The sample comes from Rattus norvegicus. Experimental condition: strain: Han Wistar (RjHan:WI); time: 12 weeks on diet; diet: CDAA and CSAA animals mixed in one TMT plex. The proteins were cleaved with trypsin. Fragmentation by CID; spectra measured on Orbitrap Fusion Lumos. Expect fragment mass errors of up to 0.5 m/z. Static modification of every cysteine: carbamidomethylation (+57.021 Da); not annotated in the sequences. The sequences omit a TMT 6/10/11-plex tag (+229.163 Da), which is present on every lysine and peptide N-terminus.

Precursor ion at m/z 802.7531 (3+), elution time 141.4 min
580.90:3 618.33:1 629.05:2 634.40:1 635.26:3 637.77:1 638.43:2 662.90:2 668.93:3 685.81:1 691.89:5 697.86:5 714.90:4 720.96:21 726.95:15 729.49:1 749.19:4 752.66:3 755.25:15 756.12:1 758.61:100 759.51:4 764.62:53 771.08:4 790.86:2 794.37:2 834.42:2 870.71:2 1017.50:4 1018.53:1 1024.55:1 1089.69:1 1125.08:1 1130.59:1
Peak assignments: 1017.50 is b8 | 691.89 is b11(2+) | 668.93 is b14(3+) | 697.86 is b15(3+) | 726.95 is b16(3+) | 764.62 is b17(3+) | 720.96 is b16-H2O(3+) | 758.61 is b17-H2O(3+) | 1018.53 is b8+i
Putative peptide: VSSDNVADLHDKYTSSIP
Confidence in the match: 0.90
Modifications: only the fixed ones | Monoisotopic mass: 2405.2480 Da | Precursor error: -4.4 ppm | Matched intensity: 77% | Protein: Proteasome subunit beta type-5 (Psmb5, P28075) | Location: 246-263 | Taxon: Rattus norvegicus | Neutral mass: 2405.237 Da